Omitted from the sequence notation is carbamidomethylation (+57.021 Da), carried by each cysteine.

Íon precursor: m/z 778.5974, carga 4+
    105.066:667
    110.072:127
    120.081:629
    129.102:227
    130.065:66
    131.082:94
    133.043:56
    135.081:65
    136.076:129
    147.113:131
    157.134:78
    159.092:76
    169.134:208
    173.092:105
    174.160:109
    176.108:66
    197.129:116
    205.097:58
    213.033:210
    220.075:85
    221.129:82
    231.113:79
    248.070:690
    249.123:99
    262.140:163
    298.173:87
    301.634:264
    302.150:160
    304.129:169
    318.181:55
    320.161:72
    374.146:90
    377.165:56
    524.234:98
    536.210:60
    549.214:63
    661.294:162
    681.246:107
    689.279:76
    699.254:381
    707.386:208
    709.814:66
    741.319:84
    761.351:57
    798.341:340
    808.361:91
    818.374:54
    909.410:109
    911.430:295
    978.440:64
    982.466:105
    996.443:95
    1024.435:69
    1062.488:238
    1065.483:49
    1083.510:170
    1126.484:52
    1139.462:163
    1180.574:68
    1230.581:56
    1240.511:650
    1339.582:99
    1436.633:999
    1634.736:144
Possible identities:
1. SCFTALGPDEHYVPTPVTDDTFHFDDK: 99%
PTMs: only the fixed ones; Calculated monoisotopic mass: 3110.3604 Da; Precursor mass error: +0.0 ppm; Share of listed intensity explained: 56%; Bond coverage: 14 of 26; Protein match: Uncharacterized LOC100189571 precursor (alb.L, A3KMU4); Protein's organism: Xenopus laevis; Measured neutral mass: 3110.360 Da
Fragment ions:
    105.066:667 "?"
    110.072:127 "H immonium"
    120.081:629 "F immonium"
    129.102:227 "y1-H2O"
    130.065:66 "?"
    131.082:94 "?"
    133.043:56 "C(cam) immonium"
    135.081:65 "?"
    136.076:129 "Y immonium"
    147.113:131 "y1"
    157.134:78 "?"
    159.092:76 "?"
    169.134:208 "internal VP-CO"
    173.092:105 "internal TA"
    174.160:109 "?"
    176.108:66 "?"
    197.129:116 "internal VP"
    205.097:58 "?"
    213.033:210 "?"
    220.075:85 "a2"
    221.129:82 "internal FT-CO"
    231.113:79 "internal FT-H2O"
    248.070:690 "b2"
    249.123:99 "internal FT"
    262.140:163 "y2"
    298.173:87 "?"
    301.634:264 "?"
    302.150:160 "internal FTA-H2O"
    304.129:169 "?"
    318.181:55 "?"
    320.161:72 "internal FTA"
    374.146:90 "?"
    377.165:56 "y3"
    524.234:98 "y4"
    536.210:60 "?"
    549.214:63 "b5-H2O"
    661.294:162 "y5"
    681.246:107 "?"
    689.279:76 "?"
    699.254:381 "?"
    707.386:208 "?"
    709.814:66 "y12-H2O(2+)"
    741.319:84 "internal PDEHYV"
    761.351:57 "?"
    798.341:340 "?"
    808.361:91 "y6"
    818.374:54 "?"
    909.410:109 "y7"
    911.430:295 "?"
    978.440:64 "?"
    982.466:105 "?"
    996.443:95 "?"
    1024.435:69 "y8"
    1062.488:238 "?"
    1065.483:49 "?"
    1083.510:170 "?"
    1126.484:52 "?"
    1139.462:163 "y9"
    1180.574:68 "?"
    1230.581:56 "?"
    1240.511:650 "y10"
    1339.582:99 "y11"
    1436.633:999 "y12"
    1634.736:144 "y14"

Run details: Sample organism: Xenopus laevis. Sample conditions: material: calvaria bone (frontoparietal); time: stage NF60 (metamorphic tadpole). The enzyme used for digestion was trypsin. Acquisition was done on Q Exactive HF-X. Fragment peaks have been charge-reduced to 1+ wherever their charge could be determined.